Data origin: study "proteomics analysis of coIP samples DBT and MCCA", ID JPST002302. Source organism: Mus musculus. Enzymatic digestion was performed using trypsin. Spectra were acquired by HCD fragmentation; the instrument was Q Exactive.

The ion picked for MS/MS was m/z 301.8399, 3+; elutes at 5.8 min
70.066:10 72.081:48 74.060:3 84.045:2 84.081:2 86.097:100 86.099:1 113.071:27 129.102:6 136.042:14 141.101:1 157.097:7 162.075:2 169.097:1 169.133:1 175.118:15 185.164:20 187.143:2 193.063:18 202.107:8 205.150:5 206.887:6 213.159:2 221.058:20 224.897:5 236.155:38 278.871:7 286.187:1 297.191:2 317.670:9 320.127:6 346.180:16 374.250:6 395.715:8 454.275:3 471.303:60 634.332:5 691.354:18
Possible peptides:
  LVGM(+31.99)PAKR, highly likely, 90%
Monoisotopic mass: 902.5008 Da | Precursor mass error: -3.2 ppm | Bond coverage: 6 of 7
What each peak is: 86.10 (imm L/I) | 471.30 (y4+) | 72.08 (imm V) | 236.16 (y4++) | 221.06 (internal GM(+31.99)) | 185.16 (a2+) | 691.35 (y6+) | 193.06 (internal GM(+31.99)-CO) | 346.18 (y6++) | 175.12 (y1+) | 70.07 (imm P) | 317.67 (y5++) | 395.72 (y7++) | 157.10 (internal VG) | 374.25 (y3+) | 320.13 (internal VGM(+31.99)) | 129.10 (internal VG-CO) | 634.33 (y5+) | 454.28 (y4-NH3+) | 84.08 (imm K-NH3) | 213.16 (b2+) | 297.19 (internal PAK) | 286.19 (y2-NH3+) | 169.10 (internal PA) | 141.10 (internal PA-CO)